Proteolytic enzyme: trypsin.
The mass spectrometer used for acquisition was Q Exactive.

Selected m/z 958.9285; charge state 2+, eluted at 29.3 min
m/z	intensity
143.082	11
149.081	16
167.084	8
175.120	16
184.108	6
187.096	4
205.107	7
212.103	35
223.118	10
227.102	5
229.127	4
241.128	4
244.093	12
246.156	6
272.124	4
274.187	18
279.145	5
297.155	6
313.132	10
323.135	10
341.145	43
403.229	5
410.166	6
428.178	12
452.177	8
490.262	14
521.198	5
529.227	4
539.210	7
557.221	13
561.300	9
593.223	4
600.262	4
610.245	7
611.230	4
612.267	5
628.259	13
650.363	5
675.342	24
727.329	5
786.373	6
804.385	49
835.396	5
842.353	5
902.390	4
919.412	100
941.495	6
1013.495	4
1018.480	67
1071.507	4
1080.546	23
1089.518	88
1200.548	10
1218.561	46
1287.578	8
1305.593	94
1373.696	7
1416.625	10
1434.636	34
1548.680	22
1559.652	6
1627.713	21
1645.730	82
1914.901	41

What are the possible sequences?
* AAEPNESEAVDENASEVR	0.99

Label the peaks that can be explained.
[(143.082, "b_2"), (175.120, "y_1"), (184.108, "internal PN-CO"), (212.103, "internal PN"), (227.102, "internal EP"), (244.093, "internal NE"), (272.124, "b_3"), (274.187, "y_2"), (323.135, "internal EPN-H2O"), (341.145, "internal EPN"), (403.229, "y_3"), (428.178, "internal PNES"), (490.262, "y_4"), (557.221, "internal PNESE"), (561.300, "y_5"), (612.267, "b_6"), (628.259, "internal PNESEA"), (675.342, "y_6"), (786.373, "y_7-H2O"), (804.385, "y_7"), (902.390, "y_8-NH3"), (919.412, "y_8"), (1018.480, "y_9"), (1071.507, "y_10-H2O"), (1089.518, "y_10"), (1200.548, "y_11-H2O"), (1218.561, "y_11"), (1287.578, "y_12-H2O"), (1305.593, "y_12"), (1416.625, "y_13-H2O"), (1434.636, "y_13"), (1548.680, "y_14"), (1627.713, "y_15-H2O"), (1645.730, "y_15")]